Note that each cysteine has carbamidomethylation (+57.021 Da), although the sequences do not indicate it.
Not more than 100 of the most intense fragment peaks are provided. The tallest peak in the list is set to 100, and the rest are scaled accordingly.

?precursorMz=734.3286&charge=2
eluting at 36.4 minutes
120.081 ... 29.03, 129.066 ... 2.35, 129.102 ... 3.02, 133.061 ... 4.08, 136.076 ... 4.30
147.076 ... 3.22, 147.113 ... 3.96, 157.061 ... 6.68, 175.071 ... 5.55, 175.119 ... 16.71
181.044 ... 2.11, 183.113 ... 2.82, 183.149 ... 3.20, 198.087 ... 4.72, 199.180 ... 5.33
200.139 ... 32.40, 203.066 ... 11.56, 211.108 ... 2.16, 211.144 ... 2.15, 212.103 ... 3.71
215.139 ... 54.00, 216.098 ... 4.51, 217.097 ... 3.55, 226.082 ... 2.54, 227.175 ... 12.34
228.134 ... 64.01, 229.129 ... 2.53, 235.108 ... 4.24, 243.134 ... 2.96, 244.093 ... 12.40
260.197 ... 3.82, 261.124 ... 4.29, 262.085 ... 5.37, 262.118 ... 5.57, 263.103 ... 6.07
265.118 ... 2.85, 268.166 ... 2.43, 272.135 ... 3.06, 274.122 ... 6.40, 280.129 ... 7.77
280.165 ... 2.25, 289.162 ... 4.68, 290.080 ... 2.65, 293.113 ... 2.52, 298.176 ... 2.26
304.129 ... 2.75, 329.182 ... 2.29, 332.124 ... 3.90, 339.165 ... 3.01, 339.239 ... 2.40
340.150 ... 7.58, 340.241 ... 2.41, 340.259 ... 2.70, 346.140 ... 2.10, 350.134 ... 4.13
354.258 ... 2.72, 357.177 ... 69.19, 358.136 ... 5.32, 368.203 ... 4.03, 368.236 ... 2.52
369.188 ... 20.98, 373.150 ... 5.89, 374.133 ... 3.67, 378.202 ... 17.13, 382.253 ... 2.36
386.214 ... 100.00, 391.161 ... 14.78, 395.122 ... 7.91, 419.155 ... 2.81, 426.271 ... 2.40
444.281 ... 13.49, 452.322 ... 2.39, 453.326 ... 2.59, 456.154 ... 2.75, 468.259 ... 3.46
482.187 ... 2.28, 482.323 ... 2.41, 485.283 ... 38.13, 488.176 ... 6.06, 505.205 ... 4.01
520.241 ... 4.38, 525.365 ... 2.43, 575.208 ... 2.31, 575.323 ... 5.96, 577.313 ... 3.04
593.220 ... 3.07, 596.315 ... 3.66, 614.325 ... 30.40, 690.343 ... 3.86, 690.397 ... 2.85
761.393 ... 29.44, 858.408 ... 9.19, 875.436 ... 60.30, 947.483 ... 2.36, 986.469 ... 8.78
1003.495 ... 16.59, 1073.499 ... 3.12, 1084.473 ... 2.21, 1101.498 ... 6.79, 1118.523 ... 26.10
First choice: SDFN(+0.98)QNFEVPNR - firm
PTMs: deamidation on N4; Theoretical neutral mass: 1466.6426 Da; Precursor mass error: +0.0 ppm; Share of listed intensity explained: 52%; Source protein: Myeloid cell nuclear differentiation antigen (MNDA, P41218); Organism: Homo sapiens
Explained peaks: 386.214 (y3), 875.436 (y7), 485.283 (y4), 614.325 (y5), 761.393 (y6), 120.081 (immonium F), 1118.523 (y9), 369.188 (y3-NH3), 175.119 (y1), 1003.495 (y8), 391.161 (internal FN(+0.98)Q), 244.093 (internal N(+0.98)Q), 203.066 (b2), 858.408 (y7-NH3), 986.469 (y8-NH3), 1101.498 (y9-NH3), 263.103 (internal DF), 262.118 (internal NF), 175.071 (a2), 358.136 (internal N(+0.98)QN), 289.162 (y2), 216.098 (internal N(+0.98)Q-CO), 235.108 (internal DF-CO), 350.134 (b3), 368.203 (y3-H2O), 505.205 (internal FN(+0.98)QN), 332.124 (b3-H2O), 212.103 (internal PN), 596.315 (y5-H2O), 468.259 (y4-NH3), 593.220 (b5), 272.135 (y2-NH3), 575.208 (b5-H2O)

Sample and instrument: The sample derives from Homo sapiens. The data were collected using HCD fragmentation.